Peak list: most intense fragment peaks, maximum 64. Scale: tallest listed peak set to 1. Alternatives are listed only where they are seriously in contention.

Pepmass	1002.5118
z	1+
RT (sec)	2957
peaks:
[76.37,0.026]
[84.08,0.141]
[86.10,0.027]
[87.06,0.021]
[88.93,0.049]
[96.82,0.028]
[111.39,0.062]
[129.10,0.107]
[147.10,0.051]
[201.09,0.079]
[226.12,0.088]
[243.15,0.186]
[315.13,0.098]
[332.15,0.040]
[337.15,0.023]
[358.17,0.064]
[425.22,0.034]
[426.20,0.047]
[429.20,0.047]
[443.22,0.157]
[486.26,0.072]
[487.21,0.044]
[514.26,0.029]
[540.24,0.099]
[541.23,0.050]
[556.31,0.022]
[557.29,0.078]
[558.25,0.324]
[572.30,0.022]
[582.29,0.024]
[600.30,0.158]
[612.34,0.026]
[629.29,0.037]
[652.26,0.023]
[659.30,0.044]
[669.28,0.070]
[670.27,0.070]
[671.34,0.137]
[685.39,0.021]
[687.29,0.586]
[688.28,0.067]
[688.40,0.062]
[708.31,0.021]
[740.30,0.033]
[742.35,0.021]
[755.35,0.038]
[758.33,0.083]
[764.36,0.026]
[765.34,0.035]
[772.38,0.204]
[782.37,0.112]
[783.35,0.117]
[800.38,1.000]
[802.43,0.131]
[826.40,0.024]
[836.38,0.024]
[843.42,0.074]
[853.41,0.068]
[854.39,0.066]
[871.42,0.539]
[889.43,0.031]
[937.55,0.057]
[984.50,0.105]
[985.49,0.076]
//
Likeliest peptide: AENKDEIAL (99%)
Mods: none; Formula: C42H71N11O17; Monoisotopic mass: 1001.5029 Da; Error: +1.6 ppm; Explained intensity: 74%; Bonds covered: 7 of 8; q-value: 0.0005; Source protein: X-ray repair cross-complementing protein 5 (XRCC5, P13010); Protein positions: 48-56; Taxon: Homo sapiens; Neutral mass: 1001.505 Da; Residues whose order the peaks leave open: A1-E2
Labelled peaks: immonium K-17 (84.08), immonium L/I (86.10), immonium N (87.06), b2 (201.09), int(NK) (243.15), b3 (315.13), b4-18 (425.22), b4-17 (426.20), int(DEIA) (429.20), b4 (443.22), int(KDEI) (486.26), int(ENKD) (487.21), b5-18 (540.24), b5-17 (541.23), b5 (558.25), a6 (659.30), b6-18 (669.28), b6-17 (670.27), b6 (687.29), a7 (772.38), b7-18 (782.37), b7-17 (783.35), b7 (800.38), y7 (802.43), a8 (843.42), b8-18 (853.41), b8-17 (854.39), b8 (871.42), parent-18 (984.50), parent-17 (985.49)

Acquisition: The sample analysed here came from Homo sapiens. The spectra come from peptides that were not subjected to protease digestion. These are HCD spectra acquired on Q Exactive.